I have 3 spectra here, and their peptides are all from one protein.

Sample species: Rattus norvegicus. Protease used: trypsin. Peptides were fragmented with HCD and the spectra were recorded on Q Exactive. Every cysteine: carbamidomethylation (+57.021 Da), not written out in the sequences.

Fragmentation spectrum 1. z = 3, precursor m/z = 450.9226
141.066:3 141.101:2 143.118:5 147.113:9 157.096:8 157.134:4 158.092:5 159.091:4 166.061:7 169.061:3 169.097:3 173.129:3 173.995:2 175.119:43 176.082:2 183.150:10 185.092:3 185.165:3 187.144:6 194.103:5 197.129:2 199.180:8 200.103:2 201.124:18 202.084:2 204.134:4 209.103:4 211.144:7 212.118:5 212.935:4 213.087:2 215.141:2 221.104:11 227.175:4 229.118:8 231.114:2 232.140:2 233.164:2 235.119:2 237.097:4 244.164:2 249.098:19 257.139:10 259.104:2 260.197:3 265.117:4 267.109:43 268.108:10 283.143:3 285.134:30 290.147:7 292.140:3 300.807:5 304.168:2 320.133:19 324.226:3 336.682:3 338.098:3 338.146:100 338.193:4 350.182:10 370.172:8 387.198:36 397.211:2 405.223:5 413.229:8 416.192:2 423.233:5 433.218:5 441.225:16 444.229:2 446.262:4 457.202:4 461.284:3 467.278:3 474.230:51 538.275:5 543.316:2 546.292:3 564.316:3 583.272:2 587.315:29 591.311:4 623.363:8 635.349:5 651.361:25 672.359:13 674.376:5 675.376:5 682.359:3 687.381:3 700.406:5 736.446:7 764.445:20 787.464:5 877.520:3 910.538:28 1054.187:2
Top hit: GVFHPIIISPDR
P(correct): 99%
Competing matches: n/a
Marked peaks: 175.119 -> y1, 290.147 -> y2, 387.198 -> y3, 194.103 -> y3(2+), 474.230 -> y4, 587.315 -> y5, 700.406 -> y6, 910.538 -> y8, 157.096 -> b2, 304.168 -> b3, 441.225 -> b4, 538.275 -> b5, 651.361 -> b6, 764.445 -> b7, 877.520 -> b8, 158.092 -> y1-17, 370.172 -> y3-17, 457.202 -> y4-17, 413.229 -> a4, 623.363 -> a6, 736.446 -> a7, 324.226 -> int(PII), 461.284 -> int(HPII)

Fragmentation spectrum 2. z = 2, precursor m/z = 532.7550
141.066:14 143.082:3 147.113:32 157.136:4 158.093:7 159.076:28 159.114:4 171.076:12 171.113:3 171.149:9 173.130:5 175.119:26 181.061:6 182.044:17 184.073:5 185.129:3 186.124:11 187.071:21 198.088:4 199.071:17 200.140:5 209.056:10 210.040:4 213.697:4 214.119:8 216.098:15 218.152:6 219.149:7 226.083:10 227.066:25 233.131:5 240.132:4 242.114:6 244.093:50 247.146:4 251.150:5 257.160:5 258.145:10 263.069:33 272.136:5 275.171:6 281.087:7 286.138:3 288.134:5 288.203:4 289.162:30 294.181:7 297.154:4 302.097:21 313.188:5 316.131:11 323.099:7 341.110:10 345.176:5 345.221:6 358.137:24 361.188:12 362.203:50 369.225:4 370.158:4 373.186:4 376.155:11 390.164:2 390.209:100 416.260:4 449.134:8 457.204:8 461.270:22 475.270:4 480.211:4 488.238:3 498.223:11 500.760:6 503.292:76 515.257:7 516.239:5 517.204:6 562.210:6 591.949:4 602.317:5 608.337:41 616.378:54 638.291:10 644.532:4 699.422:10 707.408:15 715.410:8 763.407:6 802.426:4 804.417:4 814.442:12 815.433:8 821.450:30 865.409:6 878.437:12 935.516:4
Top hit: GEDM[Oxidation]LITGGR
P(correct): 99%
Competing matches: n/a
Marked peaks: 175.119 -> y1, 289.162 -> y3, 390.209 -> y4, 503.292 -> y5, 616.378 -> y6, 763.407 -> y7, 878.437 -> y8, 187.071 -> b2, 302.097 -> b3, 449.134 -> b4, 562.210 -> b5, 158.093 -> y1-17, 272.136 -> y3-17, 373.186 -> y4-17, 814.442 -> y8-64, 159.076 -> a2, 198.088 -> int(TGG-18), 216.098 -> int(TGG), 376.155 -> int(DM[Oxidation]L)
Probably mixed in: DQNVFVSQK [z=2] - 147.113 -> y1, 244.093 -> b2, 275.171 -> y2, 358.137 -> b3, 362.203 -> y3, 457.204 -> b4, 461.270 -> y4, 608.337 -> y5, 707.408 -> y6, 821.450 -> y7

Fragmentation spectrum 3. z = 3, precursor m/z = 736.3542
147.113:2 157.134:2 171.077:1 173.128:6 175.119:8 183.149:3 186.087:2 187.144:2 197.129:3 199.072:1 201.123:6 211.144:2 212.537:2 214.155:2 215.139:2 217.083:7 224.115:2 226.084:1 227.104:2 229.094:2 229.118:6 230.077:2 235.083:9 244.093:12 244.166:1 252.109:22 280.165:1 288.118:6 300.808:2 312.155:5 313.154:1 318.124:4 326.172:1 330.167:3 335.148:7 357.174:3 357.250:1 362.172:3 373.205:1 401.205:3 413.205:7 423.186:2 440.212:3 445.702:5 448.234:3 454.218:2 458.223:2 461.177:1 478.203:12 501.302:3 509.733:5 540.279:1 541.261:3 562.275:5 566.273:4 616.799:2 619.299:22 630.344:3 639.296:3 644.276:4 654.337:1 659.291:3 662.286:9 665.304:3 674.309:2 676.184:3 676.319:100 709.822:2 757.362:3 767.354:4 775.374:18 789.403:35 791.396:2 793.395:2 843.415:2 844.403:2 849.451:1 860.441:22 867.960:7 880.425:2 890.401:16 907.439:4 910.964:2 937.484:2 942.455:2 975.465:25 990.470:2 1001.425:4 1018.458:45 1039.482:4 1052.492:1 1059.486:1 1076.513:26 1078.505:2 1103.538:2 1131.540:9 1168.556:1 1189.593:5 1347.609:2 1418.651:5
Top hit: NHPEPSLDQLTDALGGNLCR
P(correct): 99%
Competing matches: n/a
Marked peaks: 175.119 -> y1, 335.148 -> y2, 448.234 -> y3, 562.275 -> y4, 619.299 -> y5, 676.319 -> y6, 789.403 -> y7, 860.441 -> y8, 975.465 -> y9, 1076.513 -> y10, 1189.593 -> y11, 252.109 -> b2, 478.203 -> b4, 662.286 -> b6, 775.374 -> b7, 890.401 -> b8, 445.702 -> b8(2+), 1018.458 -> b9, 509.733 -> b9(2+), 1131.540 -> b10, 566.273 -> b10(2+), 616.799 -> b11(2+), 1347.609 -> b12, 674.309 -> b12(2+), 1418.651 -> b13, 709.822 -> b13(2+), 880.425 -> b17(2+), 318.124 -> y2-17, 659.291 -> y6-17, 843.415 -> y8-17, 1059.486 -> y10-17, 235.083 -> b2-17, 461.177 -> b4-17, 644.276 -> b6-18, 757.362 -> b7-18, 1001.425 -> b9-17, 665.304 -> b12-18(2+), 224.115 -> a2, 173.128 -> int(SL-28), 187.144 -> int(LT-28), 197.129 -> int(LT-18), 199.072 -> int(TD-18), 201.123 -> int(SL), 215.139 -> int(LT), 217.083 -> int(TD), 227.104 -> int(PE), 229.094 -> int(GGN), 229.118 -> int(LD), 244.093 -> int(DQ), 288.118 -> int(TDA), 312.155 -> int(LTD-18), 330.167 -> int(LTD), 357.174 -> int(LDQ), 401.205 -> int(LTDA), 413.205 -> int(PSLD), 458.223 -> int(DQLT), 541.261 -> int(PSLDQ), 639.296 -> int(PEPSLD)

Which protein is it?
Aldehyde oxidase 1 (Aox1, Q9Z0U5).

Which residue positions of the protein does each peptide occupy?
NHPEPSLDQLTDALGGNLCR (130-149), GVFHPIIISPDR (278-289), GEDMLITGGR (834-843).

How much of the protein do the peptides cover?
3%, that is 42 of 1333 residues.